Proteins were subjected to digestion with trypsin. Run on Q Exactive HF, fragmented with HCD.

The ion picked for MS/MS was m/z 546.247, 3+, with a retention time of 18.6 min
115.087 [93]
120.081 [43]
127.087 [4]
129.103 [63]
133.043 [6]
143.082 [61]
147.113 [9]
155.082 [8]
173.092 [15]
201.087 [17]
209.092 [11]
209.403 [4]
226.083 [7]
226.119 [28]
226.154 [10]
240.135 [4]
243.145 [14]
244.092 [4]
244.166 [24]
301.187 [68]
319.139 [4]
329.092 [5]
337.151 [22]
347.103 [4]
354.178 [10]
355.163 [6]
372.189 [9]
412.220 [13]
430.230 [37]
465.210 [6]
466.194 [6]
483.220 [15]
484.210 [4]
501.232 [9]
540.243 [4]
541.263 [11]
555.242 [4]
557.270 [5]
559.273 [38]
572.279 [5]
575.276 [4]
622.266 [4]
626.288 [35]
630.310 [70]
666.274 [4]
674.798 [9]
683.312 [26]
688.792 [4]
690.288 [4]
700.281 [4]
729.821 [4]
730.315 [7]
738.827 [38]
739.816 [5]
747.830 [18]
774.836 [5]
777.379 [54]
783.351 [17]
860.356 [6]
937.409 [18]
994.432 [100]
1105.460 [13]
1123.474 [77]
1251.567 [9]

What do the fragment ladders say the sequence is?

Charge 3+ and m/z 546.247 put the neutral mass of the precursor at 1635.719 Da.

y ions read from the C-terminal end; the starting point is water plus a proton (19.018):
y1 147.113: +128.095 = K
y2 244.166: +97.053 = P
y3 301.187: +57.021 = G
y4 430.230: +129.043 = E
y5 559.273: +129.043 = E
y6 630.310: +71.037 = A
y7 777.379: +147.069 = F
y8 937.409: +160.030 = C(+57.02)
y9 994.432: +57.023 = G
y10 1123.474: +129.042 = E
y11 1251.567: +128.093 = K
Mass difference, last y ion to MH+: 385.16 = an unassigned stretch

Take a proton (1.007) as the start and read the b series from the N-terminus:
b2 143.082: +142.075 = a mass that would fit A + A
b 860.356: +717.274 = an unassigned stretch

b 143.082 plus y 1251.567 differs from the neutral mass plus two protons by 243.08 = maybe D + Q, or E + N, or G + W; order not shown

Reading, N- to C-terminus: [gap 142.075][gap 243.08]KEGC[Carbamidomethyl]FAEEGPK (unresolved stretches are given as masses).

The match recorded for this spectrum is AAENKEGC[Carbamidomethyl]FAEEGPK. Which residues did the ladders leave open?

142.075 Da is AA, whose residues add up to 142.074.
243.08 Da is EN, whose residues add up to 243.086.
The peptide's calculated mass is 1635.720 Da.

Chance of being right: 0.99
Annotation:
ion	m/z
y9	994.432
a2	115.087
y10	1123.474
y6	630.310
y3	301.187
y1-H2O	129.103
b2	143.082
y7	777.379
immonium F	120.081
y5	559.273
y13-H2O²⁺	738.827
y4	430.230
y11²⁺	626.288
y12²⁺	683.312
y2	244.166
y8	937.409
y13²⁺	747.830
y14²⁺	783.351
internal-AE	201.087
internal-AE-CO	173.092
internal-NK	243.145
y4-H2O	412.220
y10-H2O	1105.460
y5-H2O	541.263
internal-ENK-H2O	354.178
y2-H2O	226.154
y12-NH3²⁺	674.798
internal-ENK	372.189
y11	1251.567
internal-ENKE	501.232
y1	147.113
internal-GP	155.082
internal-EN-H2O	226.083
b8	860.356
immonium C(cam)	133.043
y14-NH3²⁺	774.836
internal-EGC[Carbamidomethyl]-H2O	329.092
internal-EN	244.092
internal-GP-CO	127.087
internal-EGC[Carbamidomethyl]	347.103
parent-H2O³⁺	540.243